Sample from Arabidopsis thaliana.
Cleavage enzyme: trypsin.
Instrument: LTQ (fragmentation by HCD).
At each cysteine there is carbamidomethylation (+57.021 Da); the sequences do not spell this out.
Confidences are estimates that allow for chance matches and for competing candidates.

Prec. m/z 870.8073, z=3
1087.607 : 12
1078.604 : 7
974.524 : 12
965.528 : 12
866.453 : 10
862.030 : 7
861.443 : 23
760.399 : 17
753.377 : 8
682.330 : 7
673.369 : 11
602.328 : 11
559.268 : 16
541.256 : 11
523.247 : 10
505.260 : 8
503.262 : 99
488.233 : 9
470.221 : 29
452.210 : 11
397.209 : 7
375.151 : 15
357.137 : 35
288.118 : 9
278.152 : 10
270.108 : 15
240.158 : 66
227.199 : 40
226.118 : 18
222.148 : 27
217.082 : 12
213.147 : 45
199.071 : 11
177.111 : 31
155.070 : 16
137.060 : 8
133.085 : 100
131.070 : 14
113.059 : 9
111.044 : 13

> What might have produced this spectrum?
DTASIAPAVEGIDALVILTSAVPQMK
Est. probability: 0.99
Close rivals: none found

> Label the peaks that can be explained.
| m/z | ion |
|---|---|
| 131.070 | y2-NH3++ |
| 199.071 | b2-H2O+ |
| 217.082 | b2+ |
| 226.118 | internal PQ |
| 270.108 | b3-H2O+ |
| 278.152 | y2+ |
| 288.118 | b3+ |
| 357.137 | b4-H2O+ |
| 375.151 | b4+ |
| 397.209 | internal PAVE |
| 470.221 | b5-H2O+ |
| 488.233 | b5+ |
| 503.262 | y4+ |
| 541.256 | b6-H2O+ |
| 559.268 | b6+ |
| 602.328 | y5+ |
| 673.369 | y6+ |
| 760.399 | y7+ |
| 861.443 | y8+ |
| 974.524 | y9+ |
| 1087.607 | y10+ |

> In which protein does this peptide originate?
Uncharacterized protein At2g37660, chloroplastic (At2g37660, O80934), residues 131 to 156 (other genes whose proteins hold it: 1).

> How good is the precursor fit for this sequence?
The calculated value is m/z 870.8068, and the resulting error is +0.6 ppm.

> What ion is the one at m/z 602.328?
mz=602.328; ion=y5+; description=the last 5 residues (VPQMK), charge 1+